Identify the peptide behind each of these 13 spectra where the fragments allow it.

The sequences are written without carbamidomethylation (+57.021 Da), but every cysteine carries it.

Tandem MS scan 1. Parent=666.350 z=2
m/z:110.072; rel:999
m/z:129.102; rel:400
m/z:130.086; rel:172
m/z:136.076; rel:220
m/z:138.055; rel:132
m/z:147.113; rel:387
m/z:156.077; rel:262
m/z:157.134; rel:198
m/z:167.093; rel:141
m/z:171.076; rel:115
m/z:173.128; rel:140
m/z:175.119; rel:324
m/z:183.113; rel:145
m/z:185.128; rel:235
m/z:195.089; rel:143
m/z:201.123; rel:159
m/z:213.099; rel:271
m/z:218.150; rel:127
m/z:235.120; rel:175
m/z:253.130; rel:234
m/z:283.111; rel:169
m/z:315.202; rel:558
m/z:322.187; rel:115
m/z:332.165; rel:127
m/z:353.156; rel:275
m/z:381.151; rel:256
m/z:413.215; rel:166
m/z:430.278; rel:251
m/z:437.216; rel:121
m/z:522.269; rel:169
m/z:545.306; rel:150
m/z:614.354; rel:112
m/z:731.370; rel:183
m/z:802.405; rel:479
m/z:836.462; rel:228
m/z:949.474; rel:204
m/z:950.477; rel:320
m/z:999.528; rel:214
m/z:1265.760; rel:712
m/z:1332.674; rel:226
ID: LAM(+15.99)YGVDLHPAK with an M+1 precursor - very likely
Explained intensity: 40%
Order taken from the database: L1-A2, G5-H9
Interpreted peaks: 110.072 Imm-H, 315.202 y3, 129.102 y1-H2O, 147.113 y1, 185.128 b2, 836.462 y8, 136.076 Imm-Y, 999.528 y9, 157.134 a2, 130.086 y1-NH3, 201.123 y2-NH3, 332.165 b3, 218.150 y2

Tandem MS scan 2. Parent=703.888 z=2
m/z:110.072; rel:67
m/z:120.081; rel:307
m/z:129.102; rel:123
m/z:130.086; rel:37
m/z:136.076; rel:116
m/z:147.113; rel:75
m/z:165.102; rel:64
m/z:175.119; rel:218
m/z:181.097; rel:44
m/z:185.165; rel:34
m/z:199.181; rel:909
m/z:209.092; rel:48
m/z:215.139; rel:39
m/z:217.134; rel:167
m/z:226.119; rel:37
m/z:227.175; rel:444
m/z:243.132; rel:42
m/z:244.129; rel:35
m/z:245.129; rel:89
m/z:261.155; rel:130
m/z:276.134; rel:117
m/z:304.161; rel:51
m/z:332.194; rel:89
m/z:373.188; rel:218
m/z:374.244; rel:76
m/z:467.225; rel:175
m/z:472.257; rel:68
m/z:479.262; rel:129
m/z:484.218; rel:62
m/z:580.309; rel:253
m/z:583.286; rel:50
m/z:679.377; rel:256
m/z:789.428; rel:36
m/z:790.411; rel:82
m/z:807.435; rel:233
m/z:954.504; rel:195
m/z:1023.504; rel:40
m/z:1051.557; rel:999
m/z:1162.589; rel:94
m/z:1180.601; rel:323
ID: LIEPFQVLYER - near certain
Explained intensity: 83%
Order taken from the database: none
Interpreted peaks: 1051.557 y8, 199.181 a2, 227.175 b2, 1180.601 y9, 120.081 Imm-F, 679.377 y5, 580.309 y4, 807.435 y6, 373.188 int PFQ, 175.119 y1, 954.504 y7, 467.225 y3, 217.134 int PF-CO, 276.134 int FQ, 136.076 Imm-Y, 1162.589 y9-H2O, 245.129 int PF, 790.411 y6-NH3, 472.257 int PFQV, 304.161 y2, 243.132 int IE, 215.139 int IE-CO, 789.428 y6-H2O

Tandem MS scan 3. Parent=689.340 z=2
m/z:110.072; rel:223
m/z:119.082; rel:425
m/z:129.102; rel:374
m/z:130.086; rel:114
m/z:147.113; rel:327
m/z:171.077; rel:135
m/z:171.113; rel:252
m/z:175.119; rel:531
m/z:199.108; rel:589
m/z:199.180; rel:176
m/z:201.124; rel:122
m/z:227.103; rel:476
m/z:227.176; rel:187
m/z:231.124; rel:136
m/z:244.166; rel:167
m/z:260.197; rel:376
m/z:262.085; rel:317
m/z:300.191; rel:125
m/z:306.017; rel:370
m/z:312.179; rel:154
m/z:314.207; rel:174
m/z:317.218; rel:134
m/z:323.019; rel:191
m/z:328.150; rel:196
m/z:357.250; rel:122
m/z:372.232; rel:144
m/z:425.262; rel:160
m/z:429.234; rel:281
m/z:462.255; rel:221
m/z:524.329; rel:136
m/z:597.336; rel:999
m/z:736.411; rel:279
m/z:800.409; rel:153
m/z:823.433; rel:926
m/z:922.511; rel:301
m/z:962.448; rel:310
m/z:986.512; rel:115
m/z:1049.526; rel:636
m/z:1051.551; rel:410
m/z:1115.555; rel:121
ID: TPEPEPEPPVER with an M+1 precursor - very likely
Explained intensity: 36%
Order taken from the database: T1-P2, P4-E5, P6-E7, P8-E11
Interpreted peaks: 597.336 y5, 823.433 y7, 1049.526 y9, 199.108 b2, 175.119 y1, 171.113 a2, 328.150 b3

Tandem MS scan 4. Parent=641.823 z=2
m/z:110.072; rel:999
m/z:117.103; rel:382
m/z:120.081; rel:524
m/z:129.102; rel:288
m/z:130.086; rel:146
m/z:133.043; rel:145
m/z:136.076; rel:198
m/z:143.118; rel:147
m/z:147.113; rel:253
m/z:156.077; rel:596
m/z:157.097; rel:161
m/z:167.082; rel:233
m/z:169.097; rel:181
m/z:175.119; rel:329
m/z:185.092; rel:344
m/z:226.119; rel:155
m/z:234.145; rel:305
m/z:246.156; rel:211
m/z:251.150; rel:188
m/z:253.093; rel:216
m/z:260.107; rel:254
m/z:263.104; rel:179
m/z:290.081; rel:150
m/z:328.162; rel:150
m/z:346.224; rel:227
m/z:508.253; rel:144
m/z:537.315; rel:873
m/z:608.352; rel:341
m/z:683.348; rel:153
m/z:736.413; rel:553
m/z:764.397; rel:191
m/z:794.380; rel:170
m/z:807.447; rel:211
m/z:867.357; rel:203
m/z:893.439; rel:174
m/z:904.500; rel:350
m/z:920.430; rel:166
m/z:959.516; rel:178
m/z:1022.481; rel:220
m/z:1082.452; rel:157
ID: SSPSIQNIQTAH - toss-up
Interpreted peaks: 110.072 Imm-H, 156.077 y1, 794.380 y7-NH3, 683.348 y6, 328.162 y3

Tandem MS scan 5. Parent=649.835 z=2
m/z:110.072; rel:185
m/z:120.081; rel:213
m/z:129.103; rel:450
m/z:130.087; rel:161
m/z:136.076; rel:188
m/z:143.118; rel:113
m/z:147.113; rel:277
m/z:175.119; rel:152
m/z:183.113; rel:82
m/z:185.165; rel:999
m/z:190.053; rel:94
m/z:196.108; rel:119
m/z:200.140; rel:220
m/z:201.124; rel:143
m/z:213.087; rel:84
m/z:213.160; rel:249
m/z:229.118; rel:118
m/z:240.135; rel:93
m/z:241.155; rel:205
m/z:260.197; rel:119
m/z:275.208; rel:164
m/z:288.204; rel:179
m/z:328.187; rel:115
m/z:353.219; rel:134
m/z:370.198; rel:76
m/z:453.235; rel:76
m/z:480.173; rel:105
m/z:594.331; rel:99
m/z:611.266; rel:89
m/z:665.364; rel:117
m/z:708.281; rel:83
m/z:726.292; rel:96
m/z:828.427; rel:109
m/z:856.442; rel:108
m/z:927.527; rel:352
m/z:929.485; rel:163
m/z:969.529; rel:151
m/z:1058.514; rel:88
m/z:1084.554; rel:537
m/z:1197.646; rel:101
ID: (+27.99)-LVETYAFGDKK - very likely
Explained intensity: 34%
Order taken from the database: L1-V2, F7-D9
Interpreted peaks: 129.103 y1-H2O, 147.113 y1, 213.160 a2, 120.081 Imm-F, 241.155 b2, 136.076 Imm-Y, 275.208 y2, 130.087 y1-NH3, 665.364 y6, 828.427 y7, 594.331 y5, 1058.514 y9, 453.235 b4-H2O, 370.198 b3

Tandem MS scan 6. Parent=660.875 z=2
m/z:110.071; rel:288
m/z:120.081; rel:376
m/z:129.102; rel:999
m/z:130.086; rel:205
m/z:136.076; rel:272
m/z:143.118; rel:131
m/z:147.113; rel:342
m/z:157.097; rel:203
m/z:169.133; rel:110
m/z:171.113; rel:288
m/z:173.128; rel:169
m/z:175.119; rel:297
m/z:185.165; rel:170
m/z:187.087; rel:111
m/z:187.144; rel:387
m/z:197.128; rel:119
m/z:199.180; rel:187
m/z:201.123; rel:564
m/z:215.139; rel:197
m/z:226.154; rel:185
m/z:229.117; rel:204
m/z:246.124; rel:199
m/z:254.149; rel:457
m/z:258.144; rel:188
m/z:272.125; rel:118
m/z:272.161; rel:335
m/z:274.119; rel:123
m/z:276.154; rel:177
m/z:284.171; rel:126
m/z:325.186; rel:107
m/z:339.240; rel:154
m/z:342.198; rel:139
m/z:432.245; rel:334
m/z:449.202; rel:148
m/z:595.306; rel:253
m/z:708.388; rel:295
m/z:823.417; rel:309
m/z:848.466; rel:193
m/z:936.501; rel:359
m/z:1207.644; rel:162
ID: IGTLLDLYGVEK - near certain
Explained intensity: 69%
Order taken from the database: G9-V10
Interpreted peaks: 129.102 y1-H2O, 201.123 int LD-CO, 254.149 b3-H2O, 187.144 int TL-CO, 936.501 y8, 147.113 y1, 272.161 b3, 432.245 y4, 823.417 y7, 708.388 y6, 171.113 b2, 136.076 Imm-Y, 595.306 y5, 130.086 y1-NH3, 229.117 int LD, 157.097 int GV, 215.139 int TL, 258.144 y2-H2O, 276.154 y2, 1207.644 y11, 449.202 int DLYG, 143.118 a2, 197.128 int TL-H2O

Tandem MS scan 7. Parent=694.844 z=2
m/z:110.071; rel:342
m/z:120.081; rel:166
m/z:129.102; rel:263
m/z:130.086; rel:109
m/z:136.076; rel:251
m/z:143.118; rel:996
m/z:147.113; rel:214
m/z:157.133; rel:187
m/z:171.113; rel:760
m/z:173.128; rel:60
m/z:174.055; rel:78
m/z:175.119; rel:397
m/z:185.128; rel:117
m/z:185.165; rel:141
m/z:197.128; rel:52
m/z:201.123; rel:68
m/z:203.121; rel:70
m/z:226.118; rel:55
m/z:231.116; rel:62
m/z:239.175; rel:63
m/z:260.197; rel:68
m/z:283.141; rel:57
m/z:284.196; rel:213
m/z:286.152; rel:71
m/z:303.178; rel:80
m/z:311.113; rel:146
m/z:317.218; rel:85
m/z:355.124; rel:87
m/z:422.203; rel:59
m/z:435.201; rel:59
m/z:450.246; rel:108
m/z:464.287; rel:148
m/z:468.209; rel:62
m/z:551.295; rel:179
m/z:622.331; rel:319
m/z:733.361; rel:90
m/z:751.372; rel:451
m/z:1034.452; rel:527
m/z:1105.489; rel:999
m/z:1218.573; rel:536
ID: AVLAD(-18.01)ADEATFQR - toss-up; or AVLADAD(-18.01)EATFQR - toss-up
Interpreted peaks for the leading candidate: 1105.489 y10, 143.118 a2, 171.113 b2, 1218.573 y11, 1034.452 y9, 751.372 y6, 175.119 y1, 622.331 y5, 284.196 b3, 157.133 int LA-CO, 551.295 y4, 120.081 Imm-F, 185.128 int LA, 450.246 y3, 733.361 y6-H2O, 355.124 int AD(-18.01)AD, 303.178 y2, 286.152 y2-NH3

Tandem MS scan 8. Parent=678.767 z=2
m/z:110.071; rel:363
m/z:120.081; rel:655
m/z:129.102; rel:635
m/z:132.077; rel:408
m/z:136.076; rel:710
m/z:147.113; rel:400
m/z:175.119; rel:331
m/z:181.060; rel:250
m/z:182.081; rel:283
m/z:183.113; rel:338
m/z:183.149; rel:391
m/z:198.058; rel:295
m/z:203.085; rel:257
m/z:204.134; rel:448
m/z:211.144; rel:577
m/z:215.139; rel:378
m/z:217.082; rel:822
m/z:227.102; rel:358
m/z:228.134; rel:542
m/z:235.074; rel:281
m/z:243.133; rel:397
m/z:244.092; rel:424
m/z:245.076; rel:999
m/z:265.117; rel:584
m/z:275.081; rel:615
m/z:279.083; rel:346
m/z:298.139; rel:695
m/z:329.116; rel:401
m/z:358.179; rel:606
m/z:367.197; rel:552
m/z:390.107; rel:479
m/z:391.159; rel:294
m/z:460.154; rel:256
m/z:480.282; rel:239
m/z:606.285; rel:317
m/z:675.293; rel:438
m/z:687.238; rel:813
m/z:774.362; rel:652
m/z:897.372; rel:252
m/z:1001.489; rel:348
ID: NCDPEAPLMM(+15.99)Y - near certain
Explained intensity: 28%
Order taken from the database: N1-C2, P4-A6, P7-L8
Interpreted peaks: 687.238 b6, 136.076 Imm-Y, 298.139 int PEA, 275.081 b2, 265.117 y2-CH4SO, 390.107 b3, 329.116 y2, 182.081 y1, 460.154 y3, 897.372 b8

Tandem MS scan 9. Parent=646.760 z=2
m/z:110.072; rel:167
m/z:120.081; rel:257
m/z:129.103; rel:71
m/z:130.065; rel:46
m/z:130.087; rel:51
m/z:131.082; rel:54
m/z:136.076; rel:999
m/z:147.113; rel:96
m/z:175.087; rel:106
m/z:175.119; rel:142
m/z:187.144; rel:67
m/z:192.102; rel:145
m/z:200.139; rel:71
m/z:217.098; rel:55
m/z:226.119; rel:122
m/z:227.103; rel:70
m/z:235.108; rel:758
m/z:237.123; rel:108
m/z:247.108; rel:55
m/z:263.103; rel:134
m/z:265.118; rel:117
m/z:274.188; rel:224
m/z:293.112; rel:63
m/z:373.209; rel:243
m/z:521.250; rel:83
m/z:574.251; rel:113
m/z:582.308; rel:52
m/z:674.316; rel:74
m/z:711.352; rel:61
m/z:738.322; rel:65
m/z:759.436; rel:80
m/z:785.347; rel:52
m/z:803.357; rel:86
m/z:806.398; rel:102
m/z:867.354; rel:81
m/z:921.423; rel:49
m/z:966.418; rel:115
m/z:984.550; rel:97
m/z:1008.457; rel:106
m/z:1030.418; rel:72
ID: DFYEM(+15.99)W(+31.99)PEK - very likely
Explained intensity: 62%
Order taken from the database: D1-F2, E4-W6, P7-E8
Interpreted peaks: 136.076 Imm-Y, 235.108 a2, 120.081 Imm-F, 373.209 y3, 263.103 b2, 265.118 int YE-CO, 966.418 y7-CH4SO, 574.251 y4-NH3, 147.113 y1, 803.357 y6-CH4SO, 867.354 y6, 674.316 y5-CH4SO, 1030.418 y7, 129.103 y1-H2O, 227.103 int PE, 293.112 int YE, 130.087 y1-NH3

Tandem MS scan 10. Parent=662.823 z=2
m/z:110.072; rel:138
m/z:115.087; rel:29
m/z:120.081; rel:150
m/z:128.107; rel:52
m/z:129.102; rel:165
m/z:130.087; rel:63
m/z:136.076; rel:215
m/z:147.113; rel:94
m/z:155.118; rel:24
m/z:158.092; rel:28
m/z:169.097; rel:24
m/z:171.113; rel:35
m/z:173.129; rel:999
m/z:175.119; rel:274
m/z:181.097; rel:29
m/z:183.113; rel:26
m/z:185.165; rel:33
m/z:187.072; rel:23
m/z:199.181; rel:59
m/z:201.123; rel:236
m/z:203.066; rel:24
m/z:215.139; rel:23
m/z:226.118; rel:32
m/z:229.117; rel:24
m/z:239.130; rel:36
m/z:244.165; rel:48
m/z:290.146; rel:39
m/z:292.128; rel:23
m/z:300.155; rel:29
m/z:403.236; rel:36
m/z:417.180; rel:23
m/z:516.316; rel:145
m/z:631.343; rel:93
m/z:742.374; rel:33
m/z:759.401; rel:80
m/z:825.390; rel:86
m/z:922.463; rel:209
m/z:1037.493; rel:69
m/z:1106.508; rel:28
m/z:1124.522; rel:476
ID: TVSDYQDLIDR - near certain
Explained intensity: 71%
Order taken from the database: T1-V2
Interpreted peaks: 173.129 a2, 1124.522 y9, 175.119 y1, 201.123 b2, 136.076 Imm-Y, 922.463 y7, 516.316 y4, 631.343 y5, 759.401 y6, 1037.493 y8, 290.146 y2, 742.374 y6-NH3, 158.092 y1-NH3, 1106.508 y9-H2O, 183.113 b2-H2O, 203.066 int SD, 229.117 int DL, 292.128 int YQ

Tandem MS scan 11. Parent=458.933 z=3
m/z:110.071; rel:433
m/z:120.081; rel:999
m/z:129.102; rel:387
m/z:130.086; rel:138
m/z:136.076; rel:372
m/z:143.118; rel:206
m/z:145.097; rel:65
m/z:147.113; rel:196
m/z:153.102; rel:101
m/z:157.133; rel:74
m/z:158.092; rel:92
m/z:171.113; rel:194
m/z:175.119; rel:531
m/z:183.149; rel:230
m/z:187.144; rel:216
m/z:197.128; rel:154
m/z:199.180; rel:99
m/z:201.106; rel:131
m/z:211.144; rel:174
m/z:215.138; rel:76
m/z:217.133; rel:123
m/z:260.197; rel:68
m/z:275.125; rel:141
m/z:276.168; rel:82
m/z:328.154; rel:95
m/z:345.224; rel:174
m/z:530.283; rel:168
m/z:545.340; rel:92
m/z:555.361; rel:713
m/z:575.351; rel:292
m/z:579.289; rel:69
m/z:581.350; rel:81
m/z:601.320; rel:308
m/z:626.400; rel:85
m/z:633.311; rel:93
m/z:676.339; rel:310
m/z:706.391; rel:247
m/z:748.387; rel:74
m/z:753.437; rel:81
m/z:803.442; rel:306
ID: HHALAAFAPLVAR with an M+1 precursor - near certain
Explained intensity: 55%
Order taken from the database: A3-A5, P9-L10, V11-A12
Interpreted peaks: 120.081 Imm-F, 555.361 y5, 175.119 y1, 110.071 Imm-H, 601.320 b6, 183.149 int PL-CO, 143.118 int VA-CO, 171.113 int VA, 211.144 int PL, 345.224 y3, 530.283 b5, 275.125 b2, 328.154 b3-H2O, 158.092 y1-NH3, 626.400 y6, 748.387 b7

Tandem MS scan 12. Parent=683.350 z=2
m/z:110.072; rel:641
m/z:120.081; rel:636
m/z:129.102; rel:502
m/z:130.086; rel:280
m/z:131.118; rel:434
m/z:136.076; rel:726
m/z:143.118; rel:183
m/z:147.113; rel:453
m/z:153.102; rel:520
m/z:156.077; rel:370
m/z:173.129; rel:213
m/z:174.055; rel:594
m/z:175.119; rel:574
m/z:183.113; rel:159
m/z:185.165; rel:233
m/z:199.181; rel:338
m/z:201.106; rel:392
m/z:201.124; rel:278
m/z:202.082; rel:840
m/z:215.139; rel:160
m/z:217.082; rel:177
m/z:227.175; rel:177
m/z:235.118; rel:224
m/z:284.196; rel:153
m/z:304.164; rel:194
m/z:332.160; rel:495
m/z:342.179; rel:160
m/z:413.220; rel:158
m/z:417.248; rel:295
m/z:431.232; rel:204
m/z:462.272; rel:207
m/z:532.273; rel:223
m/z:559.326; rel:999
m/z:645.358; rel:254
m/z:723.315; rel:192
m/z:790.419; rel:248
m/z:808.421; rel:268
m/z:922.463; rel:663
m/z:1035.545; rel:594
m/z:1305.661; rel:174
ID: LSLTGAVWSMDGK with an M+1 precursor - likely; or DAILRM(+15.99)SREMK - long shot
Interpreted peaks for the leading candidate: 129.102 y1-H2O, 147.113 y1, 130.086 y1-NH3, 201.124 b2, 173.129 a2, 723.315 y6, 183.113 b2-H2O

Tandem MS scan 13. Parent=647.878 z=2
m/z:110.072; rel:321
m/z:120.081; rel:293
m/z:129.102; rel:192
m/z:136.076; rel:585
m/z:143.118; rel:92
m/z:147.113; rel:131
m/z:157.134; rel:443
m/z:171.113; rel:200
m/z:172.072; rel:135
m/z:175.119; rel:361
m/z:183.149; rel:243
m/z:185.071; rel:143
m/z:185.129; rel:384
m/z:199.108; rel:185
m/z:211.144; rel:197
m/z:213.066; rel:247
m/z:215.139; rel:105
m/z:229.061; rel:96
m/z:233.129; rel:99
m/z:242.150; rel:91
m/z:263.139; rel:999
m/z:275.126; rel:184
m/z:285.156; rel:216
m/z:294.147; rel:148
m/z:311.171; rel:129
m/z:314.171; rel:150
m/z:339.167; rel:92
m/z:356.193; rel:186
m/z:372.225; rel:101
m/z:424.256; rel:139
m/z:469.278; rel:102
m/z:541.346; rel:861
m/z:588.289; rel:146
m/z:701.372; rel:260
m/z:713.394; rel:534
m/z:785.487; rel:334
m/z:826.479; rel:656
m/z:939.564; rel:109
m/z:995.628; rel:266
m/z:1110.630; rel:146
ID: ALGNIIGDGPVLR - near certain
Explained intensity: 41%
Order taken from the database: A1-L2, G7-D8, G9-L12
Interpreted peaks: 541.346 y5, 826.479 y8, 713.394 y7, 157.134 a2, 185.129 b2, 175.119 y1, 285.156 int LGN, 356.193 b4, 1110.630 y11, 939.564 y9, 469.278 b5, 339.167 b4-NH3, 242.150 b3

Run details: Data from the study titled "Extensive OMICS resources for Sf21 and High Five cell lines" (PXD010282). The study covers Spodoptera frugiperda and Trichoplusia ni. Proteins were digested with trypsin. Multiply charged fragments may be listed at their singly charged m/z, since the data were charge-deconvoluted.